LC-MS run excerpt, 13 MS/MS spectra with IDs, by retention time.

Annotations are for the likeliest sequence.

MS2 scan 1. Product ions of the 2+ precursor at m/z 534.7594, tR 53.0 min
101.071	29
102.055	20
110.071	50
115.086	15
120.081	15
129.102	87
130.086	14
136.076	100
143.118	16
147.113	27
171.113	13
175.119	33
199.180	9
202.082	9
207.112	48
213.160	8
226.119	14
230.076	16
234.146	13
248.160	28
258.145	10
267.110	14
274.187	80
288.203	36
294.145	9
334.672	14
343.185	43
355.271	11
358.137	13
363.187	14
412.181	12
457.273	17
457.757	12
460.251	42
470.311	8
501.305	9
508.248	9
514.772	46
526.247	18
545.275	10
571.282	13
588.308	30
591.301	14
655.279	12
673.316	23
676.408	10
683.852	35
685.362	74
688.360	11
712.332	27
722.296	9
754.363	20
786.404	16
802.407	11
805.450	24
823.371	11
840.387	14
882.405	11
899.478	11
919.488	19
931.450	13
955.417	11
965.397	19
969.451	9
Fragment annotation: y1+ +K at 147.113, y2+ +S at 234.146, y5+ +PGL at 501.305, y7+ +DW at 802.407, y8+ +E at 931.450, b2+ +HE at 267.110, b6+ at 722.296, y1-H2O+ at 129.102, y1-NH3+ at 130.086, prec-NH3++ at 526.247, E immonium at 102.055, H immonium at 110.071
Rank 1: HEDWPGLSK [very likely]
Molecular formula: C48H69N13O15 | Calculated mass: 1067.5036 Da | Explained intensity: 20% | Backbone bonds with an ion: 6 of 8
Looks chimeric with: KIITYGENPQADVR/3 at m/z 535.29, with y1+ at 175.119, y2+ at 274.187, b3+ at 355.271, y4+ at 460.251, y5+ at 588.308, b6+ at 676.408, y6+ at 685.362, b7+ at 805.450, b8+ at 919.488

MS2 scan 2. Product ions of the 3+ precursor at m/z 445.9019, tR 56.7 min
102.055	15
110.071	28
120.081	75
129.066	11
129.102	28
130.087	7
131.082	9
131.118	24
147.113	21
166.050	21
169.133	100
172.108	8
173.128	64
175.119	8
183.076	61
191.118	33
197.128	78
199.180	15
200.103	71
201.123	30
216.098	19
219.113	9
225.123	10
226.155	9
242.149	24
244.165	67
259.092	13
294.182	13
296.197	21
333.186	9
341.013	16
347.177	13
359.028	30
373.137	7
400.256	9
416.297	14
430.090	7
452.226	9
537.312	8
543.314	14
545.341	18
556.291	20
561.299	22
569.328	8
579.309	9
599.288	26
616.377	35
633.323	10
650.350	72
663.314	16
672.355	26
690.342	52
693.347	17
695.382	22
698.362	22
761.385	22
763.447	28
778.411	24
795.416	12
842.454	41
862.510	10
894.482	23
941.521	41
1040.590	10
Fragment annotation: y1+ +K at 147.113, y3+ +IR at 416.297, y4+ +E at 545.341, y5+ +A at 616.377, y6+ +F at 763.447, y7+ +V at 862.510, b2+ +TN at 216.098, y1-H2O+ at 129.102, y1-NH3+ at 130.087, E immonium at 102.055, F immonium at 120.081
Rank 1: TNEEVFAEIRK [very likely]
Molecular formula: C58H94N16O20 | Calculated mass: 1334.6830 Da | Explained intensity: 17% | Backbone bonds with an ion: 7 of 10
Looks chimeric with: AQPVVFSAHGVPK/3 at m/z 446.25, with b2+ at 200.103, y2+ at 244.165, y4+ at 400.256, y5+ at 537.312, y7+ at 695.382, y8+ at 842.454, y9+ at 941.521, y10+ at 1040.590

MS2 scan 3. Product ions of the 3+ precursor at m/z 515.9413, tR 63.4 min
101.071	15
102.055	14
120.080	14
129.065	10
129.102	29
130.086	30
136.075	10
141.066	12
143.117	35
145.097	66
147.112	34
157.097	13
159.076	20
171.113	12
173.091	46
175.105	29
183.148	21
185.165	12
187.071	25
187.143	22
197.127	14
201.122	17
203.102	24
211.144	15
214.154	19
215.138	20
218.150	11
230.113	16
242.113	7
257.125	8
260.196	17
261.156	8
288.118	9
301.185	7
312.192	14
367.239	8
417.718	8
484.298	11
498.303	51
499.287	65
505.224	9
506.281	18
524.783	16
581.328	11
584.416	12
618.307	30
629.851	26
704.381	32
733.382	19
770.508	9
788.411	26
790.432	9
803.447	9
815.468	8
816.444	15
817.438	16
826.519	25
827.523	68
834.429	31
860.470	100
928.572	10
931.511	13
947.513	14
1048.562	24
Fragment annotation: y6+ at 733.382, y7+ +T at 834.429, y7++ at 417.718, y8+ +L at 947.513, y9+ +T at 1048.562, y9++ at 524.783, y10++ +L at 581.328, y11++ +P at 629.851, b2+ +AD at 187.071, b3+ +T at 288.118, a2+ at 159.076, E immonium at 102.055
Rank 1: ADTPLTLTSDEVKR [very likely]
Molecular formula: C65H112N18O25 | Calculated mass: 1544.8046 Da | Explained intensity: 16% | Backbone bonds with an ion: 7 of 13

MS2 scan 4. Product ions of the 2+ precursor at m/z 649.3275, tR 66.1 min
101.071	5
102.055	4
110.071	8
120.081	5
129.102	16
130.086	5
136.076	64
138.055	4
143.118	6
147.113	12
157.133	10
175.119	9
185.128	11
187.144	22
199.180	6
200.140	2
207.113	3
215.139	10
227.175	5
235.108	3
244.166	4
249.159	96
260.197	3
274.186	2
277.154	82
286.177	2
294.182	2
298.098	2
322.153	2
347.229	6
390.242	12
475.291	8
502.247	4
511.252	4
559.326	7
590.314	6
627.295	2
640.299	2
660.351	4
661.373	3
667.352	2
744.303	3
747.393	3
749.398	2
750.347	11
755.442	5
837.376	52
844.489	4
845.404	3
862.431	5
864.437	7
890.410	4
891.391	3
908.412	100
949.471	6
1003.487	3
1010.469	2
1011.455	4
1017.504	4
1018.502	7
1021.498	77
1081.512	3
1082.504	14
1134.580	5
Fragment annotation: y1+ +K at 147.113, y2+ +L at 260.197, y3+ +S at 347.229, y4+ +Q at 475.291, y5+ +D at 590.314, y6+ +C[Carbamidomethyl] at 750.347, y7+ +S at 837.376, y8+ +A at 908.412, y9+ +I at 1021.498, y9++ at 511.252, y10+ +L at 1134.580, b2+ +YL at 277.154, b3+ +I at 390.242, y1-H2O+ at 129.102, y1-NH3+ at 130.086, y8-H2O+ at 890.410, y8-NH3+ at 891.391, y9-H2O+ at 1003.487, y9-H2O++ at 502.247, a2+ at 249.159, internal IA-CO at 157.133, internal IA at 185.128, internal LI-CO at 199.180, internal LI at 227.175, Q immonium at 101.071, Y immonium at 136.076
Rank 1: YLIASC[Carbamidomethyl]DQSLK [near certain]
Molecular formula: C56H92N14O19S | Calculated mass: 1296.6384 Da | Explained intensity: 77% | Backbone bonds with an ion: 10 of 10

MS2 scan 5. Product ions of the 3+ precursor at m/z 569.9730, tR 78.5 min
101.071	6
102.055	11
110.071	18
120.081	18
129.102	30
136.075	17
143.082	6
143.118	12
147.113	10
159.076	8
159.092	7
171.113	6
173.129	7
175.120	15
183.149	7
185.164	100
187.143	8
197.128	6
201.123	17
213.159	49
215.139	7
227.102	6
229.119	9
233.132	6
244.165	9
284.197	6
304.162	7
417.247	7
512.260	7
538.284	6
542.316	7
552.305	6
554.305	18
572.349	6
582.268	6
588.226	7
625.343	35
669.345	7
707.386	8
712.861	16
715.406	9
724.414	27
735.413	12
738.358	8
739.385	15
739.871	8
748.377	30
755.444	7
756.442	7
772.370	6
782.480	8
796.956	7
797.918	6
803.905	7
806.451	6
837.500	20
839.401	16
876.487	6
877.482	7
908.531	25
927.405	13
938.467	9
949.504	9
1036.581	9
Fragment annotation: y1+ +R at 175.120, y2+ +E at 304.162, y3+ +L at 417.247, y4+ +H at 554.305, y5+ +A at 625.343, y6+ +V at 724.414, y7+ +L at 837.500, y8+ +A at 908.531, y9+ +Q at 1036.581, y12++ +GDE at 669.345, y13++ +S at 712.861, y14++ +A at 748.377, y15++ +V at 797.918, b2+ +LV at 213.159, b3+ +A at 284.197, y6-NH3+ at 707.386, y14-H2O++ at 739.385, y14-NH3++ at 739.871, a2+ at 185.164, internal VA-CO at 143.118, internal AS at 159.076, internal VA at 171.113, Q immonium at 101.071, E immonium at 102.055, H immonium at 110.071
Rank 1: LVASGDEQALVAHLER [near certain]
Molecular formula: C73H122N22O25 | Calculated mass: 1706.8951 Da | Explained intensity: 57% | Backbone bonds with an ion: 13 of 15

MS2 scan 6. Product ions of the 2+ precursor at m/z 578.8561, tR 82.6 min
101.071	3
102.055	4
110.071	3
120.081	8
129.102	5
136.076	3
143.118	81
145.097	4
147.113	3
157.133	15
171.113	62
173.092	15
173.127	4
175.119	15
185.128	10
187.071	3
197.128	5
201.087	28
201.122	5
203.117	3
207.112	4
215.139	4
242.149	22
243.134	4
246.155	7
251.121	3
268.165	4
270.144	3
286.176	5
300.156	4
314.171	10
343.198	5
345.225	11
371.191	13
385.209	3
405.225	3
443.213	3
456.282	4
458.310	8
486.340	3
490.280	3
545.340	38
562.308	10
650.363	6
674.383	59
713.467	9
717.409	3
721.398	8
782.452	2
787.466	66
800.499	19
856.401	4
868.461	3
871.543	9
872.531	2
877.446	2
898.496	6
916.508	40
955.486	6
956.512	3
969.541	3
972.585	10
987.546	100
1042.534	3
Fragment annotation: y1+ +R at 175.119, y4+ +VVL at 486.340, y7+ +GGI at 713.467, y8+ +S at 800.499, y9+ +A at 871.543, y10+ +T at 972.585, b2+ +AL at 185.128, b3+ +T at 286.176, b3-H2O+ at 268.165, a2+ at 157.133
Rank 1: ALTASGGIVVLR [very likely]
Molecular formula: C51H93N15O15 | Calculated mass: 1155.6976 Da | Explained intensity: 12% | Backbone bonds with an ion: 6 of 11
Looks chimeric with: AVAELESIVAR/2 at m/z 579.33, with b2+ at 171.113, b3+ at 242.149, y2+ at 246.155, y3+ at 345.225, b4+ at 371.191, y4+ at 458.310, y5+ at 545.340, y6+ at 674.383, y7+ at 787.466, y8+ at 916.508, y9+ at 987.546

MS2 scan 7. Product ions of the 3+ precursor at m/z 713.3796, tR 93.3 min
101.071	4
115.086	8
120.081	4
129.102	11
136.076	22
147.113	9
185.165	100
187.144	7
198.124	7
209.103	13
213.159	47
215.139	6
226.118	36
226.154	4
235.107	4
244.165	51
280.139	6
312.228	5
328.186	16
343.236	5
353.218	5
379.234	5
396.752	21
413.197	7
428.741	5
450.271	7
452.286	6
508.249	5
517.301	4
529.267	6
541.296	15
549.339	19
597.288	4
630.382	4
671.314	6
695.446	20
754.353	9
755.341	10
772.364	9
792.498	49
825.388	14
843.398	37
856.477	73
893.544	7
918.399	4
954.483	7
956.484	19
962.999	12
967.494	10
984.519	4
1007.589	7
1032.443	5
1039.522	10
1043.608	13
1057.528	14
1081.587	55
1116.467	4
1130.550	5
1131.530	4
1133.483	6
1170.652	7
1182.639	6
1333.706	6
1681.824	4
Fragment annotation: y1+ +K at 147.113, y5+ at 517.301, y6+ +L at 630.382, y8+ +PE at 856.477, y8++ at 428.741, y10+ +PQ at 1081.587, y10++ at 541.296, y11+ +T at 1182.639, b2+ +AH at 209.103, b3+ +A at 280.139, b5+ +ID at 508.249, b6+ +Y at 671.314, b7+ +T at 772.364, b8+ +A at 843.398, b9+ +L at 956.484, b10+ +T at 1057.528, b10++ at 529.267, y1-H2O+ at 129.102, b7-H2O+ at 754.353, b8-H2O+ at 825.388, b8-H2O++ at 413.197, b10-H2O+ at 1039.522, internal PELGEA at 597.288, Q immonium at 101.071, Y immonium at 136.076
Rank 1: AHAIDYTALTPQPELGEAIK [near certain]
Molecular formula: C96H152N24O31 | Calculated mass: 2137.1055 Da | Explained intensity: 40% | Backbone bonds with an ion: 12 of 19
Looks chimeric with: LVDFSNKYYNTPPAIAVPK/3 at m/z 713.05, with b2+ at 213.159, y2+ at 244.165, b3+ at 328.186, y3+ at 343.236, y7+ at 695.446, y8+ at 792.498, y9+ at 893.544, y10+ at 1007.589, b9+ at 1130.550, y11+ at 1170.652, y12+ at 1333.706

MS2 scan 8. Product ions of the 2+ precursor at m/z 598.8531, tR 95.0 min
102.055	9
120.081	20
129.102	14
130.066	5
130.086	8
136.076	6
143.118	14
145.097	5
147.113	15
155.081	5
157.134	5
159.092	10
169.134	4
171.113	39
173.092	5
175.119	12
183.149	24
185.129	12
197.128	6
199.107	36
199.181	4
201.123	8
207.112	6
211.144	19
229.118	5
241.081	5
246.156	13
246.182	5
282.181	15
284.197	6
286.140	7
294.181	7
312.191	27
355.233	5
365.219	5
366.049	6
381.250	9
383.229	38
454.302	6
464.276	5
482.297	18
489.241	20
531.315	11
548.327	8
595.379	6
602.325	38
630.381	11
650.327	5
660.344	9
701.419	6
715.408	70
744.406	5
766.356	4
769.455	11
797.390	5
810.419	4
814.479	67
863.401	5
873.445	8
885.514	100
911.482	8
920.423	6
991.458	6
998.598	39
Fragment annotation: y1+ +R at 175.119, y2+ +A at 246.156, y4+ +NE at 489.241, y5+ +L at 602.325, y6+ +L at 715.408, y7+ +V at 814.479, y8+ +A at 885.514, y9+ +I at 998.598, y10++ +P at 548.327, b2+ +TP at 199.107, b3+ +I at 312.191, b4+ +A at 383.229, b5+ +V at 482.297, b6+ +L at 595.379, b3-H2O+ at 294.181, b4-H2O+ at 365.219, a2+ at 171.113, a3+ at 284.197, a4+ at 355.233, a5+ at 454.302, internal IA-CO at 157.134, internal PI-CO at 183.149, internal IA at 185.129, internal PI at 211.144, internal PIA at 282.181, internal PIAV at 381.250, E immonium at 102.055
Rank 1: TPIAVLLNEAR [near certain]
Molecular formula: C53H93N15O16 | Calculated mass: 1195.6925 Da | Explained intensity: 70% | Backbone bonds with an ion: 9 of 10

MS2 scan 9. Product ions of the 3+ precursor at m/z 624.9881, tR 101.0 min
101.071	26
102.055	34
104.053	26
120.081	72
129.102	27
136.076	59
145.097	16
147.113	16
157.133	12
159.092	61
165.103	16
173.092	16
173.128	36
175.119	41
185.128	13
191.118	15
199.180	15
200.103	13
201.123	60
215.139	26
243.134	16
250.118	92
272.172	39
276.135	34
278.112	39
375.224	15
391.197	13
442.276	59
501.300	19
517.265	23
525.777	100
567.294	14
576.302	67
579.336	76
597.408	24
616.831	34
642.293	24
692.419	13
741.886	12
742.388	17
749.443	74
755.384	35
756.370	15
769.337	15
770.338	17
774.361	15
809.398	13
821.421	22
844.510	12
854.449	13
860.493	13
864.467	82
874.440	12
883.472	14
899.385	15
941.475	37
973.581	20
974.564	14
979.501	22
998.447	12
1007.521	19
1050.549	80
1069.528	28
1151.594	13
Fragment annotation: y1+ +R at 175.119, y5+ at 642.293, y6+ +I at 755.384, y7+ +V at 854.449, y8+ +S at 941.475, y9+ +Q at 1069.528, y13++ at 741.886, b2+ +NY at 278.112, b3+ +I at 391.197, a2+ at 250.118, Q immonium at 101.071, Y immonium at 136.076, y13++ isotope at 742.388
Rank 1: NYIAQTLQSVIDQSHR [near certain]
Molecular formula: C80H129N25O27 | Calculated mass: 1871.9490 Da | Explained intensity: 22% | Backbone bonds with an ion: 8 of 15 | Protein match: UDP-hexose transferase (exoU, Q1MD55) | Taxon: Rhizobium johnstonii

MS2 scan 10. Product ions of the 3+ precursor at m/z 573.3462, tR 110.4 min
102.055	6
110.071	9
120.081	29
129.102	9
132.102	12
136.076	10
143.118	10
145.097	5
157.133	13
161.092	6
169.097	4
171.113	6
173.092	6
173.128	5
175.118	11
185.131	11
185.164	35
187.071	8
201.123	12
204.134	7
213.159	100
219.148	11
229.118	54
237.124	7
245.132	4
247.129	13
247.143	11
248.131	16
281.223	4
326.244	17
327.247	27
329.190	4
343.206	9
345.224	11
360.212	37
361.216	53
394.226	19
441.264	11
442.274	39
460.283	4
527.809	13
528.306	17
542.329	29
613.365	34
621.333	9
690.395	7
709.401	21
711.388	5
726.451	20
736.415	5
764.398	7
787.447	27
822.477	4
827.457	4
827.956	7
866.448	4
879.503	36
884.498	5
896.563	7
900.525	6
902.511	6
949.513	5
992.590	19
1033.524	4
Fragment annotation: y2+ +GK at 204.134, y6+ at 542.329, y7+ +A at 613.365, y8+ +I at 726.451, y10+ +GL at 896.563, b7+ at 709.401, b8+ +L at 822.477, b9+ +G at 879.503, b10+ +L at 992.590, y1-H2O+ at 129.102
Rank 1: RPDLVAGLGLIAPAGLGK [very likely]
Molecular formula: C78H136N22O21 | Calculated mass: 1717.0250 Da | Explained intensity: 19% | Backbone bonds with an ion: 7 of 17

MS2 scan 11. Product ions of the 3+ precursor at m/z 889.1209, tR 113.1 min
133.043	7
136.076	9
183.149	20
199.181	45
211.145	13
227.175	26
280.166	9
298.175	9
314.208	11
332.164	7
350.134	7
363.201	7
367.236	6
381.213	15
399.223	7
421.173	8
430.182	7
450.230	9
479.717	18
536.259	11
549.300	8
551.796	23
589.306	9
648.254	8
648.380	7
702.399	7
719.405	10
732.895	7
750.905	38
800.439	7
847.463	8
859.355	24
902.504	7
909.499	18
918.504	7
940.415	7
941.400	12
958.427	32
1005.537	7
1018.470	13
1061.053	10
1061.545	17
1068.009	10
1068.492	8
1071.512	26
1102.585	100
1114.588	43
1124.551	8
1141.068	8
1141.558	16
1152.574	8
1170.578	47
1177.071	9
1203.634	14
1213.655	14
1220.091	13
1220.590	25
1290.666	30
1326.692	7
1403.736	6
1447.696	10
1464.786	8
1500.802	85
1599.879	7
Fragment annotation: y6+ at 589.306, y7+ +L at 702.399, y9+ +SL at 902.504, y11+ +PD at 1114.588, y12+ +V at 1213.655, y18++ at 909.499, y21++ +GMD at 1061.053, y22++ +C[Carbamidomethyl] at 1141.068, y24++ +SA at 1220.091, b2+ +LL at 227.175, b3+ +S at 314.208, b4-H2O+ at 367.236, a2+ at 199.181, internal PVT-H2O at 280.166, internal PVT at 298.175, C(cam) immonium at 133.043, y24++ isotope at 1220.590
Rank 1: LLSAC[Carbamidomethyl]GMDPVTGHIVPDSLLAAGNTR [very likely]
Molecular formula: C113H189N33O37S2 | Calculated mass: 2664.3364 Da | Explained intensity: 26% | Backbone bonds with an ion: 10 of 25

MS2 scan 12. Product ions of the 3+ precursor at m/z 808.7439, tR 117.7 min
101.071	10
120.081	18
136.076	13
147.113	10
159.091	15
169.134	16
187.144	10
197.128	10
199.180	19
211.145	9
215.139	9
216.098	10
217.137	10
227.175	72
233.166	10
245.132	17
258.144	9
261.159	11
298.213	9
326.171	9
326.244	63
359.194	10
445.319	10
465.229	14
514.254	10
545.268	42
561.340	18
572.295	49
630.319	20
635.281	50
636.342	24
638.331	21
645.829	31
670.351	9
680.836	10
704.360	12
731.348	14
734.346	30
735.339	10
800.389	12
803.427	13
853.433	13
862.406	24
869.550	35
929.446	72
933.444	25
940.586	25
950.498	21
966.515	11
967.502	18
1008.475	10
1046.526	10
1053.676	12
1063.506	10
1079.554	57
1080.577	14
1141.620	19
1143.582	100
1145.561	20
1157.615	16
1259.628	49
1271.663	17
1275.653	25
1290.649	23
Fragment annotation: y5+ at 545.268, y6+ +W at 731.348, y8+ +PT at 929.446, y8++ at 465.229, b5+ at 514.254, b8+ +PEL at 853.433, b9+ +L at 966.515, y4-NH3++ at 216.098, a3+ at 258.144, Q immonium at 101.071, W immonium at 159.091
Rank 1: IDGVEPELLQSVSQPTWPESGR [very likely]
Molecular formula: C106H166N28O37 | Calculated mass: 2423.1969 Da | Explained intensity: 16% | Backbone bonds with an ion: 6 of 21
Looks chimeric with: LLVFPLAQVPEM[Oxidation]SR/2 at m/z 808.45, with b2+ at 227.175, b3+ at 326.244, y5+ at 635.281, y6+ at 734.346, y7+ at 862.406, y8+ at 933.444, y9+ at 1046.526, y10+ at 1143.582, y11+ at 1290.649

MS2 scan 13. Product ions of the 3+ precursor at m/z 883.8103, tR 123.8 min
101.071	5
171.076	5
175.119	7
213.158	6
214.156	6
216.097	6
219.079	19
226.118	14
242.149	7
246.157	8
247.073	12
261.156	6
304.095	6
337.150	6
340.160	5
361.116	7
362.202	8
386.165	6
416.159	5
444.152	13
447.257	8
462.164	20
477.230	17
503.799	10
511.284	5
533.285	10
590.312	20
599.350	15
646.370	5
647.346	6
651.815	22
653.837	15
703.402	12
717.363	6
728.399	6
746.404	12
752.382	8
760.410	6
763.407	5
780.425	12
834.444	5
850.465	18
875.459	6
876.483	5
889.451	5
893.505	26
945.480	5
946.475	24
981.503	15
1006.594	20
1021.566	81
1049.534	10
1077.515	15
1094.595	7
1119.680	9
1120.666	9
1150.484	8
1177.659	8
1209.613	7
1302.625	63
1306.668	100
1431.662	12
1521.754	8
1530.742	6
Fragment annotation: y1+ +R at 175.119, y2+ +A at 246.157, y5+ +GMV at 533.285, y6+ +I at 646.370, y7+ +N at 760.410, y8+ +E at 889.451, y9+ +G at 946.475, y10+ +M at 1077.515, y12+ +PQ at 1302.625, y12++ at 651.815, y13+ +E at 1431.662, y14+ +V at 1530.742, b2+ +QL at 242.149, b8+ at 780.425, b9+ +I at 893.505, b10+ +I at 1006.594, b11+ +L at 1119.680, b9-NH3+ at 876.483, a1+ at 101.071, a2+ at 214.156, internal GPA at 226.118
Rank 1: QLLAEGPAIILVEPQMGENIGMVAR [near certain]
Molecular formula: C116H197N31O35S2 | Calculated mass: 2648.4030 Da | Explained intensity: 34% | Backbone bonds with an ion: 15 of 24
Looks chimeric with: DMGGTPDLMFIIDTNK/2 at m/z 884.43, with b2+ at 247.073, y2+ at 261.156, b3+ at 304.095, b4+ at 361.116, y3+ at 362.202, b5+ at 462.164, y4+ at 477.230, y5+ at 590.312, y7+ at 850.465, y8+ at 981.503, y9+ at 1094.595, y10+ at 1209.613, y11+ at 1306.668, y14+ at 1521.754

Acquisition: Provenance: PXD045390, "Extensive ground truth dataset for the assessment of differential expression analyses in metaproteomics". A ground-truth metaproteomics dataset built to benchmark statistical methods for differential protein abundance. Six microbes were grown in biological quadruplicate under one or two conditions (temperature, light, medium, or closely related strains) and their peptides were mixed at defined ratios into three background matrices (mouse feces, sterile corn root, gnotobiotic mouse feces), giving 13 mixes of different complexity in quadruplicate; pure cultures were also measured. Cleavage enzyme: trypsin. Instrument: Orbitrap Exploris 480, HCD.